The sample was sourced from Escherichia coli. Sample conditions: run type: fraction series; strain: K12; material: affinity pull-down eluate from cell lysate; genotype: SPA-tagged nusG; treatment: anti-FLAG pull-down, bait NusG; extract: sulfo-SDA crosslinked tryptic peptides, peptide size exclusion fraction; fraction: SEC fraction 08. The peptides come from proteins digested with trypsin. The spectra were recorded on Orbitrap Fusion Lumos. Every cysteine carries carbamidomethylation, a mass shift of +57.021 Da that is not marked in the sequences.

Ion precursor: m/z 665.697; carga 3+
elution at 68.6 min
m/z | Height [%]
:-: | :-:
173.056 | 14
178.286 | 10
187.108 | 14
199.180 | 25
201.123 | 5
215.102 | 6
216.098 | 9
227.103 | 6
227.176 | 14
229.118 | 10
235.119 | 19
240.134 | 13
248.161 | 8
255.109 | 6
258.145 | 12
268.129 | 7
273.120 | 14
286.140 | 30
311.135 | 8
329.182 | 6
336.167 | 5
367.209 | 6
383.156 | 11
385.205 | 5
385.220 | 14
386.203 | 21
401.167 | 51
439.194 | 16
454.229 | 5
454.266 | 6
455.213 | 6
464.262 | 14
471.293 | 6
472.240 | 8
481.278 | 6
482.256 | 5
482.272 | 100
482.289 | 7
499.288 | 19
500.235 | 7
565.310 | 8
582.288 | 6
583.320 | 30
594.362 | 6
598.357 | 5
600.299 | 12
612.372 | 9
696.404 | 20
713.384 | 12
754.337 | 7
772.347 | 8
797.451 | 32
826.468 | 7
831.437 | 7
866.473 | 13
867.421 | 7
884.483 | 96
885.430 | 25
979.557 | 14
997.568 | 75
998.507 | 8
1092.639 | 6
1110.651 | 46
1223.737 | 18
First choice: DGLDVGSQLLLSTLTPHTK, very high
Modified residues: none; Elemental formula: C87H147N23O30; Bond coverage: 14 of 18; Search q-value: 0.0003; From protein: Ribosomal RNA small subunit methyltransferase C (rsmC, Q8X510); Residues: 179-197; Organism: Escherichia coli; Precursor neutral mass: 1994.069 Da
Ions assigned:
y(4)	482.272
y(8)	884.483
y(9)	997.568
b(4)	401.167
y(10)	1110.651
y(7)	797.451
y(5)	583.320
b(3)	286.140
b(9)	885.430
internal LL-28	199.180
internal GSQL	386.203
y(6)	696.404
internal PH	235.119
y(9)^2	499.288
y(11)	1223.737
b(2)	173.056
y(9)-18	979.557
y(4)-18	464.262
y(3)	385.220
internal DV-28	187.108
internal LL	227.176
internal GSQ	273.120
y(8)-18	866.473
a(3)	258.145
b(4)-18	383.156
internal LD	229.118
internal SQ	216.098
y(11)^2	612.372
b(10)	998.507
a(5)	472.240
y(2)	248.161
y(5)-18	565.310
b(8)	772.347
b(3)-18	268.129
b(8)-18	754.337
b(5)	500.235
b(9)-18	867.421
internal GSQ-18	255.109
internal DV	215.102
y(10)-18	1092.639
internal SQL	329.182
y(3)-18	367.209
internal TPH	336.167
internal LS	201.123